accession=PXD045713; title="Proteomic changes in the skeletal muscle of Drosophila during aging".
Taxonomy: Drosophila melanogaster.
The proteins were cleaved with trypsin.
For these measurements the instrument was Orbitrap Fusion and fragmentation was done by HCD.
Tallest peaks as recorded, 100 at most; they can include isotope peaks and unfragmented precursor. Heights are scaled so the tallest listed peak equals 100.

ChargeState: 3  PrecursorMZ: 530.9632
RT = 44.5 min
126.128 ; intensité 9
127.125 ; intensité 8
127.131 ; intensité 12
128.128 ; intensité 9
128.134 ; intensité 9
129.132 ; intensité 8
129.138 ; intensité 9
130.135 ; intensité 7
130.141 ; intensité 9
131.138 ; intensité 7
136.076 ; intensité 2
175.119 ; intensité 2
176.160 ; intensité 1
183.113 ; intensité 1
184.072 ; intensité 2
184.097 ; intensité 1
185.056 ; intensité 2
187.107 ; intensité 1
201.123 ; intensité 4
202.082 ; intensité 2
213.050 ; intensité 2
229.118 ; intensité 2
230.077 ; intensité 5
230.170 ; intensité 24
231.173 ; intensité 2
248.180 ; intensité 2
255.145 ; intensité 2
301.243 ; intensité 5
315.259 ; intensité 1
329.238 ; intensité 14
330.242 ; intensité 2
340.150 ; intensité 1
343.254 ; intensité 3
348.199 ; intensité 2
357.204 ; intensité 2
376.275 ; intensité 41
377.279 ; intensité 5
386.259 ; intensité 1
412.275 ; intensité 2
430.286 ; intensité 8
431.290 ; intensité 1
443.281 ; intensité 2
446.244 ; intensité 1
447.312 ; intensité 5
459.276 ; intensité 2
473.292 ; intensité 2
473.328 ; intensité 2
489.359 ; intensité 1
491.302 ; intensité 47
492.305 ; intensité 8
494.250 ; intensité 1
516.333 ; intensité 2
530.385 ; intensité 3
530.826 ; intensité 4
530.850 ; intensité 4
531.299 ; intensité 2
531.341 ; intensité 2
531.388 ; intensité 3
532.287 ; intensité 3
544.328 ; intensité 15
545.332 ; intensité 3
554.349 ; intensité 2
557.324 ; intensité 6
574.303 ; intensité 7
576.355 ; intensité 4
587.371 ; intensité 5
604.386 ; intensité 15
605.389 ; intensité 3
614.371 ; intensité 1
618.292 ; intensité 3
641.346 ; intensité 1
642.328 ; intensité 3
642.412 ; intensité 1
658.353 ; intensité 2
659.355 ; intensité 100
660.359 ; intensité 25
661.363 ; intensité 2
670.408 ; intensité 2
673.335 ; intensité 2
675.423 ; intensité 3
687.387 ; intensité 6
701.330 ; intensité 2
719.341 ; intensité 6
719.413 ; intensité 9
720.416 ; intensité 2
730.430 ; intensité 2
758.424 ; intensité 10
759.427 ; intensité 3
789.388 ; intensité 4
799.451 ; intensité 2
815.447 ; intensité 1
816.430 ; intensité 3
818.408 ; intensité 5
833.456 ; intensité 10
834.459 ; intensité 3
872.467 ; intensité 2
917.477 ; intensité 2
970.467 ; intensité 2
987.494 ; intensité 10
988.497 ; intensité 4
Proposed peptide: [TMT6plex]-VTNDVNDLDK[TMT6plex] (confidence 0.99)
Theoretical neutral mass: 1589.8666 Da; Matched intensity: 80%; Bonds covered: 9 of 9; Protein match: Unextended protein (uex, A0A0B7P9G0); Residues: 350-359; Taxon: Drosophila melanogaster; Precursor neutral mass: 1589.868 Da; Order taken from the database: none
What each peak is:
376.275,y(1)
491.302,y(2)
604.386,y(3)
719.413,y(4)
833.456,y(5)
329.238,b(1)
430.286,b(2)
544.328,b(3)
659.355,b(4)
758.424,b(5)
872.467,b(6)
987.494,b(7)
473.292,y(2)-H2O
815.447,y(5)-H2O
816.430,y(5)-NH3
412.275,b(2)-H2O
641.346,b(4)-H2O
642.328,b(4)-NH3
970.467,b(7)-NH3
301.243,a(1)
516.333,a(3)
730.430,a(5)
201.123,int DL-CO
202.082,int ND-CO
229.118,int DL
230.077,int ND
230.170,cleaved tag
126.128,reporter
127.125,reporter
127.131,reporter
128.128,reporter
128.134,reporter
129.132,reporter
129.138,reporter
130.135,reporter
130.141,reporter
131.138,reporter
231.173,cleaved tag M+1
330.242,b(1) M+1
377.279,y(1) M+1
431.290,b(2) M+1
492.305,y(2) M+1
545.332,b(3) M+1
605.389,y(3) M+1
660.359,b(4) M+1
661.363,b(4) M+2
720.416,y(4) M+1
759.427,b(5) M+1
834.459,y(5) M+1
988.497,b(7) M+1